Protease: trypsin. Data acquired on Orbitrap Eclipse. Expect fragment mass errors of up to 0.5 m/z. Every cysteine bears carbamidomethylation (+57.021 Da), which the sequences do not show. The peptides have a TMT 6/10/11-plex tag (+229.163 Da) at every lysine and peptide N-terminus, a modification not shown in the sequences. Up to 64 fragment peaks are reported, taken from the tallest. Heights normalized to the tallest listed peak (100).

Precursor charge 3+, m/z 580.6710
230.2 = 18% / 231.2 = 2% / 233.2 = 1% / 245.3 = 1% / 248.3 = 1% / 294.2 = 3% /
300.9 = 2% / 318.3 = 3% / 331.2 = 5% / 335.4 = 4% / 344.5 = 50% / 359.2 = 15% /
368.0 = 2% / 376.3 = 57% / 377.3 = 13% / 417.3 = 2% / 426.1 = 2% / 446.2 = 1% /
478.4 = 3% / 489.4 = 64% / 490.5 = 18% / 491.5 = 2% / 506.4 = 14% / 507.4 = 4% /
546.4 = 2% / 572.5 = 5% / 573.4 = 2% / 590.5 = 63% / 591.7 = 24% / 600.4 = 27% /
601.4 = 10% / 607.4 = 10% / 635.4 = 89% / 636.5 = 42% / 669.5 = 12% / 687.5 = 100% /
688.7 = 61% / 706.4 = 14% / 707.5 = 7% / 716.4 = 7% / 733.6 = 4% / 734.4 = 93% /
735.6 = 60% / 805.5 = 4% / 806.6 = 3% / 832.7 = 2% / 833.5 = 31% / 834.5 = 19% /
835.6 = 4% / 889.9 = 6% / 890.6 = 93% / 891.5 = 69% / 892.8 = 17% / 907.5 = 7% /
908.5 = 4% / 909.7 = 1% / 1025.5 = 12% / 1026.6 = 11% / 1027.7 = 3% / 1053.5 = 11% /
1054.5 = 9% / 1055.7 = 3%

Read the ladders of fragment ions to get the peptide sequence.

The precursor at m/z 580.6710 with charge 3+ has a neutral mass of 1738.991 Da.

y series from the C-terminal end, starting value H2O + H+ (19.018):
y1 376.3: +357.3 = K(+229.16)
y2 489.4: +113.1 = L/I
y3 590.5: +101.1 = T
y4 687.5: +97.0 = P
y6 907.5: +220.0 = a gap, perhaps G + Y
Gap between the last y ion and the whole peptide (MH+): 832.5 = a gap (residues unknown)

We read the b series from the N-terminus, starting from a proton (1.007):
b1 359.2: +358.2 = E with the terminal +229.16
b2 506.4: +147.2 = F
b3 635.4: +129.0 = E
b4 734.4: +99.0 = V
b5 833.5: +99.1 = V
b6 890.6: +57.1 = G
b7 1053.5: +162.9 = Y

Peptide matched to the spectrum: EFEVVGYPTLK, computed mass 1738.991 Da. The mass differences alone cannot distinguish L from I.

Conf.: 99%
Peak assignments: 331.2 is a1; 344.5 is y4 2+; 359.2 is b1; 376.3 is y1; 377.3 is y1 isotope; 478.4 is a2; 489.4 is y2; 490.5 is y2 isotope; 506.4 is b2; 507.4 is b2 isotope; 572.5 is y3-H2O; 573.4 is y3-H2O isotope; 590.5 is y3; 591.7 is y3 isotope; 607.4 is a3; 635.4 is b3; 636.5 is b3 isotope; 669.5 is y4-H2O; 687.5 is y4; 706.4 is a4; 716.4 is b4-H2O; 734.4 is b4; 833.5 is b5; 834.5 is b5 isotope; 890.6 is b6; 891.5 is b6 isotope; 907.5 is y6; 908.5 is y6 isotope; 1025.5 is a7; 1053.5 is b7